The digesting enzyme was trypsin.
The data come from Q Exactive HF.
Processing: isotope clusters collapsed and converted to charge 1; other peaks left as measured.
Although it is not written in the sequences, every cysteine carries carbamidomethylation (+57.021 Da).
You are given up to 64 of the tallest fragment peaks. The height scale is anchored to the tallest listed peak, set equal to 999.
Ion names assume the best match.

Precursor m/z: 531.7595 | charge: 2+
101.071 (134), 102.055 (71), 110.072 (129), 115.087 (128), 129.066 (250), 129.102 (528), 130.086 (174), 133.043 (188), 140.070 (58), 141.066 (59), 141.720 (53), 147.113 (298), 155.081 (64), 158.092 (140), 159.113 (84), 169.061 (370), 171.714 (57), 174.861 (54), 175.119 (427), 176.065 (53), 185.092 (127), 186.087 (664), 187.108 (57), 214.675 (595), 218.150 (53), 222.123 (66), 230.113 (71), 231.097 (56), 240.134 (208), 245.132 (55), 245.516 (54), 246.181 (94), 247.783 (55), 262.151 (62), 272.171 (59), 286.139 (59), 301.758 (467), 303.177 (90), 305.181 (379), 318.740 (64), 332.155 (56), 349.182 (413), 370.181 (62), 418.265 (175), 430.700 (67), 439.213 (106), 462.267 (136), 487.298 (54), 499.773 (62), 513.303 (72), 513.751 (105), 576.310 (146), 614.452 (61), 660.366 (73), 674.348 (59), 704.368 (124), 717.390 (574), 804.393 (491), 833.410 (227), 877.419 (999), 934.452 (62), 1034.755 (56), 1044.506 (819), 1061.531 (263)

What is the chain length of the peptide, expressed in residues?
Its length is 9 residues.

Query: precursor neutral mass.
The value is 1061.504 Da, the product of (m/z − 1.00728) and 2.

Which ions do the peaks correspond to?
175.119 y1
262.151 y2
349.182 y3
462.267 y4
576.310 y5
704.368 y6
833.410 y7
934.452 y8
230.113 b2
158.092 y1-NH3
332.155 y3-NH3
101.071 a1
102.055 immonium E

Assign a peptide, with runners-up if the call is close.
QTEQNISSR
Confidence: 90%
Also possible: n/a

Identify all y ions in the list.
y1, y2, y3, y4, y5, y6, y7 and y8.

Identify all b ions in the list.
b2.

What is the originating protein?
E3 ubiquitin-protein ligase LRSAM1 (LRSAM1, Q6UWE0), residues 330 to 338.

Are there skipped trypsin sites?
The peptide contains none.